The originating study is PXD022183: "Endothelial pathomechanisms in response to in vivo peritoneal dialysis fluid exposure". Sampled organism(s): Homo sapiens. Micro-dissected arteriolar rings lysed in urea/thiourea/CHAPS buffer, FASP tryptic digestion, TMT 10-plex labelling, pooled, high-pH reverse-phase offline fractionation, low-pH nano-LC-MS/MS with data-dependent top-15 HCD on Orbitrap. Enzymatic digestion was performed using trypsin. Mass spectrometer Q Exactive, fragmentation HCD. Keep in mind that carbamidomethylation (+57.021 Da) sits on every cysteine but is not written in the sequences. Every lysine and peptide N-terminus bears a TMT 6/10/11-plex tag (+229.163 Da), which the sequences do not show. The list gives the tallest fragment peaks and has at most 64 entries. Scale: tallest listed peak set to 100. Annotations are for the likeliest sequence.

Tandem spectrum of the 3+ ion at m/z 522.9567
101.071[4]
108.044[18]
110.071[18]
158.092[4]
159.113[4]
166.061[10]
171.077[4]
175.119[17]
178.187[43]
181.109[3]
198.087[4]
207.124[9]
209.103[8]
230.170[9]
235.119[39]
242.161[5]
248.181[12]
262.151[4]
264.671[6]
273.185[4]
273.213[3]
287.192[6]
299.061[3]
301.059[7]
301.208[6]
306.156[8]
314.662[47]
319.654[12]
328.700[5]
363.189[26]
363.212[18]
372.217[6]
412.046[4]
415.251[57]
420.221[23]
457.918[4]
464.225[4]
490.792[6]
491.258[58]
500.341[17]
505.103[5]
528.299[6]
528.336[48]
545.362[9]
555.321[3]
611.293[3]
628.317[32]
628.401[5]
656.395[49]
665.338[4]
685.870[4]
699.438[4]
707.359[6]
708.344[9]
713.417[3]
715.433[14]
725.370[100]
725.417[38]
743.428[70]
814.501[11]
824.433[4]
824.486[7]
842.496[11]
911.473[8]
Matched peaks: 101.071 (imm Q) | 110.071 (imm H) | 158.092 (y1-NH3) | 175.119 (y1) | 181.109 (HA-CO internal) | 207.124 (PH-CO internal) | 209.103 (HA internal) | 230.170 (cleaved tag) | 235.119 (PH internal) | 262.151 (y2) | 273.213 (a1) | 301.208 (b1) | 306.156 (PHA internal) | 314.662 (y6++) | 363.189 (y7++) | 415.251 (b2) | 420.221 (y4) | 464.225 (PHASA internal) | 491.258 (y5) | 500.341 (a3) | 528.336 (b3) | 611.293 (y6-NH3) | 628.317 (y6) | 628.401 (a4) | 656.395 (b4) | 707.359 (y7-H2O) | 708.344 (y7-NH3) | 715.433 (a5) | 725.370 (y7) | 725.417 (b5-H2O) | 743.428 (b5) | 814.501 (a6) | 824.433 (y8) | 824.486 (b6-H2O) | 842.496 (b6) | 911.473 (y9)
Candidates, best first:
- ANLQSVPHASASR (prob. 0.99)
Mods: only the fixed ones
Matched intensity: 78%
Cleavages seen: 11 of 12
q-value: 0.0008
Protein match: Apolipoprotein L1 (APOL1, O14791)
Protein positions: 291-303
Taxon: Homo sapiens
Precursor neutral mass: 1565.848 Da
Order taken from the database: S10-A11